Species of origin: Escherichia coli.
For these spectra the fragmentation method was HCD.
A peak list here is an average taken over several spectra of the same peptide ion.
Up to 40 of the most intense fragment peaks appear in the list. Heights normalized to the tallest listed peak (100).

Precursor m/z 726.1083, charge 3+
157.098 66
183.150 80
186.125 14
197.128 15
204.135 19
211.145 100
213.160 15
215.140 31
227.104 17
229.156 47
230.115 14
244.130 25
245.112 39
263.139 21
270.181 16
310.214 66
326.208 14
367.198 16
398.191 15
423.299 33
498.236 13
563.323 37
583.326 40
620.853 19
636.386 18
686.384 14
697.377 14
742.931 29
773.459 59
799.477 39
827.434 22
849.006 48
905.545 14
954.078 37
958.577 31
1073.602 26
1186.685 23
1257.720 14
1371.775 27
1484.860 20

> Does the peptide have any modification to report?
Yes. What should be reported: carbamylation on the N-terminus.

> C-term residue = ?
K = lysine.

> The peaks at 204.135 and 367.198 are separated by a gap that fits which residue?
That is a gap of 163.063, so it matches tyrosine (Y) (residue mass 163.063).

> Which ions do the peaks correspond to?
b1 at 157.098; internal IP-CO at 183.150; y2-H2O at 186.125; internal PV at 197.128; y2 at 204.135; internal IP at 211.145; internal LV at 213.160; internal VY at 263.139; b2 at 270.181; internal PLV at 310.214; y3 at 367.198; internal IPLV at 423.299; y5 at 563.323; y12-NH3++ at 620.853; y18+++ at 636.386; y13++ at 686.384; y14++ at 742.931; y7 at 773.459; y15++ at 799.477; y16++ at 849.006; y18++ at 954.078; y9 at 958.577; y10 at 1073.602; y11 at 1186.685; y12 at 1257.720; y13 at 1371.775; y14 at 1484.860

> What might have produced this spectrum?
  [+43.0058]-LIPLVILNALDGKPLPVYGK [99%]